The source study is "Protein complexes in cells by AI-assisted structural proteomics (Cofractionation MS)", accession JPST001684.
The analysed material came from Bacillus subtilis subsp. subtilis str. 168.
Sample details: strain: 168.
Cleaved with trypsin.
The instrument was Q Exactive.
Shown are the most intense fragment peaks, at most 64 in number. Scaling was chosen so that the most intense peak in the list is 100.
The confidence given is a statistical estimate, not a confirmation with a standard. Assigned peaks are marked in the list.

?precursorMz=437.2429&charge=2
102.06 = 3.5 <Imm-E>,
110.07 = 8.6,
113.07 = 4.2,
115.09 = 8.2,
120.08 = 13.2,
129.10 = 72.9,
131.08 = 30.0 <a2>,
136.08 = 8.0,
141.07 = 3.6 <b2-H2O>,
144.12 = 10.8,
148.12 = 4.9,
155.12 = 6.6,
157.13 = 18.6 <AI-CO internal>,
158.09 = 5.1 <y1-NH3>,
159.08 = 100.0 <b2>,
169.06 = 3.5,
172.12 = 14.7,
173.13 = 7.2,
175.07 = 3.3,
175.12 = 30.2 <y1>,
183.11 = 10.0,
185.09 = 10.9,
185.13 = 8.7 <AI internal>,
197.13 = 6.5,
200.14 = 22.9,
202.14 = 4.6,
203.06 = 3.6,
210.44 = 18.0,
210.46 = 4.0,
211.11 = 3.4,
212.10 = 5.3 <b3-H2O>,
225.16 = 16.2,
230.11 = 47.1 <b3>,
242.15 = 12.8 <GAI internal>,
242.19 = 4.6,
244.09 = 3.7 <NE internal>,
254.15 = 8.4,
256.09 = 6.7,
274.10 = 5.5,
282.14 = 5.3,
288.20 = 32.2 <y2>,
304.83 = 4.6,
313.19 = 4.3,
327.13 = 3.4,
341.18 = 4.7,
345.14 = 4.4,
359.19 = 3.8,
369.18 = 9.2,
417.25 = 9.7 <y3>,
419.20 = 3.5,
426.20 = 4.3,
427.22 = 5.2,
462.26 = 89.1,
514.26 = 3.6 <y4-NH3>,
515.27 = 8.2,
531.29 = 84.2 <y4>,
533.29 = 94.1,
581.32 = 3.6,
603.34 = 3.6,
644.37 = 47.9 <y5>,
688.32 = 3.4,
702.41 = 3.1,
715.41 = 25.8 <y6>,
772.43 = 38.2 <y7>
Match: TGAINELR [99%]
Modifications: none
Mass error: -0.4 ppm
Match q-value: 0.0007
Protein's organism: Bacillus subtilis
Observed mass: 872.471 Da
Residues whose order the peaks leave open: none